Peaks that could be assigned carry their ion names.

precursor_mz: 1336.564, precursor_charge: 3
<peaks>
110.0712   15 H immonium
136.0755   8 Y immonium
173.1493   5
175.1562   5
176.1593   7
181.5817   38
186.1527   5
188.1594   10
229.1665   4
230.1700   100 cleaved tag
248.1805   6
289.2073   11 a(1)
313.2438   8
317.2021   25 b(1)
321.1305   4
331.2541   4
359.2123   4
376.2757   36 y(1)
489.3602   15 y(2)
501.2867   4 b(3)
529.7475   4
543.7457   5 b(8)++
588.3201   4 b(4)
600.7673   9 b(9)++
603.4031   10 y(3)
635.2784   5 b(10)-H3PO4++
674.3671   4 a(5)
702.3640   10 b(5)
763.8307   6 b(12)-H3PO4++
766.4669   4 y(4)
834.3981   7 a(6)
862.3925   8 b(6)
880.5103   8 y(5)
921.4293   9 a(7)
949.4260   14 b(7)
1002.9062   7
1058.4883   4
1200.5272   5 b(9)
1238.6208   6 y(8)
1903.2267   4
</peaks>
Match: [+229.1629]-SPSSNC[+57.0215]SHNS[+79.9663]QEYS[+79.9663]MDLIDDLNEDNYNLK[+229.1629] (toss-up); alternatively [+229.1629]-SPSSNC[+57.0215]SHNS[+79.9663]QEY[+79.9663]SMDLIDDLNEDNYNLK[+229.1629] (long shot)
Localization is not certain.
From protein: Uncharacterized protein (PF3D7_1227700, Q8I5E1)
Residues: 623-651

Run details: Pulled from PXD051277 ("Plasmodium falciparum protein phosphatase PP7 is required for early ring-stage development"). The sample under study is from Plasmodium falciparum 3D7. Proteolysis was carried out with trypsin. Data were collected with HCD fragmentation on Orbitrap Eclipse.